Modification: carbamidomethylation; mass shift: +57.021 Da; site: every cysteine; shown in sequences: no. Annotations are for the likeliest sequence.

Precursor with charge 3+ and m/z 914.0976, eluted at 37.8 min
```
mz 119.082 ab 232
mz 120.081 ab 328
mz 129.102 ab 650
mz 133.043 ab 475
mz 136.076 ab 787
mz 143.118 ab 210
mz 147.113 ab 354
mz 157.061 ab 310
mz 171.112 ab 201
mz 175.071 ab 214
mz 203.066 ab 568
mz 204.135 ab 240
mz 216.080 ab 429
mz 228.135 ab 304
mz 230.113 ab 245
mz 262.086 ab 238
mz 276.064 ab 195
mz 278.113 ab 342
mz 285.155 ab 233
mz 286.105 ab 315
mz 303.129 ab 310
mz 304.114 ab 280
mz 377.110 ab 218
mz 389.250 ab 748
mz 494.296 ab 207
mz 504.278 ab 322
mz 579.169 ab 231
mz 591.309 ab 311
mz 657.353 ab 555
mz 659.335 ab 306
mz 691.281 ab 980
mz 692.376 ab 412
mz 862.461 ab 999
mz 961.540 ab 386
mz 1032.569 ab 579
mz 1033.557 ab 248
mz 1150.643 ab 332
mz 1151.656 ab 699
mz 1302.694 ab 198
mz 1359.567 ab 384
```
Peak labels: 147.113 y1, 389.250 y4, 504.278 y5, 591.309 y6, 862.461 y9, 1032.569 y11, 1302.694 y14, 203.066 b2, 304.114 b3, 579.169 b5, 129.102 y1-H2O, 286.105 b3-H2O, 175.071 a2, 143.118 int(VA-CO), 171.112 int(VA), 228.135 int(GVA), 262.086 int(TC), 276.064 int(CD), 278.113 int(YN), 377.110 int(DTC), 133.043 imm C(cam), 136.076 imm Y
Top hit: SDTCDGDSGGPLLYNGVAVGITSN(deam)GGKK (confidence 90%)
Mods: deamidation on N24 | Mass error: +1.9 ppm | Backbone bonds with an ion: 10 of 27 | Precursor neutral mass: 2739.271 Da

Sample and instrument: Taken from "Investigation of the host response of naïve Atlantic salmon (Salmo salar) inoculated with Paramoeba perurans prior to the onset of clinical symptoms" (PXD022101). The sample derives from Salmo salar. Experimental condition: material: blood serum. The protease used was trypsin. Fragment spectra were generated by HCD and measured on Q Exactive.